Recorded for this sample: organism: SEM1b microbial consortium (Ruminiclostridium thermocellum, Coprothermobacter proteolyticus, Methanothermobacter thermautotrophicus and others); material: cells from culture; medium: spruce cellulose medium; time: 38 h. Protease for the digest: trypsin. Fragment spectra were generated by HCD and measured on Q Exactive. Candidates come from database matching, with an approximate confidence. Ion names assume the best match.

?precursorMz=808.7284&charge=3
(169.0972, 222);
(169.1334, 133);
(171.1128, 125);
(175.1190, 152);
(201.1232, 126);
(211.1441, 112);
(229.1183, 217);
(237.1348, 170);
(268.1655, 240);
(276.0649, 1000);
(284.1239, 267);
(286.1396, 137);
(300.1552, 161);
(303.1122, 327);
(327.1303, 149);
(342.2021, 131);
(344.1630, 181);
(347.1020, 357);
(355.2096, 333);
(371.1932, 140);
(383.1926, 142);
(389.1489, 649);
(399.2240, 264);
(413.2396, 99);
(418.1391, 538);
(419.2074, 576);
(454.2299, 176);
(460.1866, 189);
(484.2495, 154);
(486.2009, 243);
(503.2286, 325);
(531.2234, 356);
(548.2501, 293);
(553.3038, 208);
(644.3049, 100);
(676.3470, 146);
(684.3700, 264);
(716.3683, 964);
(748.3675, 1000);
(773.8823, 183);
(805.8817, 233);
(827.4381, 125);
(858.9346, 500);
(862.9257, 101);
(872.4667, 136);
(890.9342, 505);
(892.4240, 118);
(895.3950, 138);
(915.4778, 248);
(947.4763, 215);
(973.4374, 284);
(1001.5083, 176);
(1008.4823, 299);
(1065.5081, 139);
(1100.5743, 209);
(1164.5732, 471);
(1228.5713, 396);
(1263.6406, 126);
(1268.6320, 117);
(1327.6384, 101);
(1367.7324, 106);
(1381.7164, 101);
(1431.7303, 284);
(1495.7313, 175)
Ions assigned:
m/z 175.1190: y1
m/z 419.2074: y3
m/z 548.2501: y4
m/z 676.3470: y5
m/z 1065.5081: y8
m/z 1228.5713: y9
m/z 1327.6384: y10
m/z 1495.7313: y12
m/z 748.3675: y12²⁺
m/z 805.8817: y13²⁺
m/z 890.9342: y15²⁺
m/z 947.4763: y16²⁺
m/z 303.1122: b3
m/z 418.1391: b4
m/z 531.2234: b5
m/z 644.3049: b6
m/z 355.2096: y3-CH4SO
m/z 484.2495: y4-CH4SO
m/z 872.4667: y7-CH4SO
m/z 1001.5083: y8-CH4SO
m/z 1164.5732: y9-CH4SO
m/z 1263.6406: y10-CH4SO
m/z 1431.7303: y12-CH4SO
m/z 716.3683: y12-CH4SO²⁺
m/z 773.8823: y13-CH4SO²⁺
m/z 858.9346: y15-CH4SO²⁺
m/z 915.4778: y16-CH4SO²⁺
m/z 1008.4823: b10-H2O
m/z 503.2286: a5
m/z 268.1655: int. PAV
m/z 284.1239: int. DPA
m/z 286.1396: int. GLD
m/z 342.2021: int. DLL
m/z 347.1020: int. AC[Carbamidomethyl]D
m/z 383.1926: int. GLDP
m/z 389.1489: int. C[Carbamidomethyl]DL
m/z 399.2240: int. DLLG
m/z 460.1866: int. AC[Carbamidomethyl]DL
Peptide call: AAC[Carbamidomethyl]DLLGLDPAVYEM[Oxidation]LKEPM[Oxidation]R
Est. probability: 99%
Other candidates: none found
Modified residues: carbamidomethylation on C3, oxidation on M15 and oxidation on M20; Chemical formula: C104H170N26O34S3; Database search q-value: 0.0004; Source protein: Glutamate dehydrogenase (COPRO5265_0158, B5Y6Y1); Order not shown by the fragments: A1-C3, G7-L8, P10-A11, E14-L16, P19-M20